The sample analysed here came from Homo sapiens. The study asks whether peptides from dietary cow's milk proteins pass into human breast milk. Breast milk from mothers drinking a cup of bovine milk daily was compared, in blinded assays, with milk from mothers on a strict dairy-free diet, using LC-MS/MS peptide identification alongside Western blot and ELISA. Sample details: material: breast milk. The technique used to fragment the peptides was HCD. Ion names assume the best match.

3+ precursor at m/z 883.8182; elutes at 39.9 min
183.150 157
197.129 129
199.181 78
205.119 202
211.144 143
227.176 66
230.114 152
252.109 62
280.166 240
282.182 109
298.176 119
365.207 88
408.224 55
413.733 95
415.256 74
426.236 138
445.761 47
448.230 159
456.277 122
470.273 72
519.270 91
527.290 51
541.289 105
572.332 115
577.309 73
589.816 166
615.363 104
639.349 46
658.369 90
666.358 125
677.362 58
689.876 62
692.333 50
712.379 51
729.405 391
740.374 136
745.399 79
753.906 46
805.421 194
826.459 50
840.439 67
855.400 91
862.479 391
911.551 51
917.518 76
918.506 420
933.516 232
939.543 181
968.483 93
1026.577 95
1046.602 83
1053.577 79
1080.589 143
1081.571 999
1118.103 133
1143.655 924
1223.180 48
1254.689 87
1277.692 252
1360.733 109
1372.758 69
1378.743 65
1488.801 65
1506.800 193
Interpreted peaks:
m/z 183.150: int PL-CO
m/z 197.129: int PV
m/z 199.181: a2
m/z 205.119: y2
m/z 211.144: int PL
m/z 227.176: b2
m/z 230.114: int TQ
m/z 252.109: int HN
m/z 280.166: int PVT-H2O
m/z 282.182: int PLA
m/z 298.176: int PVT
m/z 415.256: y4
m/z 426.236: int PVTQ
m/z 448.230: int PVHN
m/z 541.289: b9^2
m/z 572.332: y11^2
m/z 577.309: int PTHQI
m/z 589.816: b10^2
m/z 615.363: int PLAPVH
m/z 639.349: b11^2
m/z 658.369: int PVHNPI
m/z 666.358: y6
m/z 677.362: b6
m/z 689.876: b12^2
m/z 740.374: int PTHQIY
m/z 753.906: b13^2
m/z 805.421: b7
m/z 862.479: y8
m/z 918.506: b8
m/z 933.516: y9
m/z 1046.602: y10
m/z 1053.577: a9
m/z 1081.571: b9
m/z 1118.103: b20^2
m/z 1143.655: y11
m/z 1223.180: b22^2
m/z 1254.689: y12-NH3
m/z 1277.692: b11
m/z 1360.733: b12-H2O
m/z 1372.758: y13
m/z 1378.743: b12
m/z 1488.801: b13-H2O
m/z 1506.800: b13
Shortlist: {"LLN[+0.9840]PTHQIYPVTQPLAPVHNPISV": 0.75, "LLNPTHQ[+0.9840]IYPVTQPLAPVHNPISV": 0.25}
Too few site-determining ions to place the modification firmly.
Taxon: Homo sapiens
Observed mass: 2648.433 Da